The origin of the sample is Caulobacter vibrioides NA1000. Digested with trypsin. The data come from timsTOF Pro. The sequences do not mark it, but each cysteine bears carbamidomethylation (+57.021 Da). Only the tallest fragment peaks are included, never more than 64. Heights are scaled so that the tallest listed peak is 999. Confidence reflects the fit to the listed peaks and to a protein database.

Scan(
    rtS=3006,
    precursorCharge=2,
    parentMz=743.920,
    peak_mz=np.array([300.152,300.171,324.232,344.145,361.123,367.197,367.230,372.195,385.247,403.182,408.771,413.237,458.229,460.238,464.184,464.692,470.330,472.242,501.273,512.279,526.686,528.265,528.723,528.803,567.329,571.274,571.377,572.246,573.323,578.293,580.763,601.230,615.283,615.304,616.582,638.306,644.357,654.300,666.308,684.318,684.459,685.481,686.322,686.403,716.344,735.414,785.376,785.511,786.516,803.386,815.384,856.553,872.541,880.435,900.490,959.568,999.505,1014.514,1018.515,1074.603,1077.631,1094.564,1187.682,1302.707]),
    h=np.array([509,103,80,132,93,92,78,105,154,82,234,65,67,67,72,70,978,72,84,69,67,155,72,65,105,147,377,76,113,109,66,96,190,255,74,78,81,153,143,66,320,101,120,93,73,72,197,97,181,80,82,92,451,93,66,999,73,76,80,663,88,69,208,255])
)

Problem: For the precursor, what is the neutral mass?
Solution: Neutral mass: 1485.825 Da; formula: (m/z − 1.00728) × 2.

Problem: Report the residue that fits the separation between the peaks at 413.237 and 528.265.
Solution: Observed 115.028, residue mass 115.027, matched to aspartate (D).

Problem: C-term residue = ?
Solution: Lysine, K.

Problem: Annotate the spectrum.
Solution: y4 470.330, y5 571.377, y6 684.459, y7 785.511, y8 872.541, y9 959.568, y10 1074.603, y11 1187.682, y12 1302.707, b3 300.152, b4 413.237, b5 528.265, b6 615.304, b8 803.386, y10-18^2 528.803, b7-18 684.318, b8-18 785.376, b10-18 999.505, precursor-17^2 735.414, DLD internal 344.145, LDSS internal 403.182

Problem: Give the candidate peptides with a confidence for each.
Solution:
1) ALDLDSSTLTPLLK, 99%

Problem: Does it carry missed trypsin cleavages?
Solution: No missed sites.

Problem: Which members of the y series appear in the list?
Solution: y4, y5, y6, y7, y8, y9, y10, y11 and y12.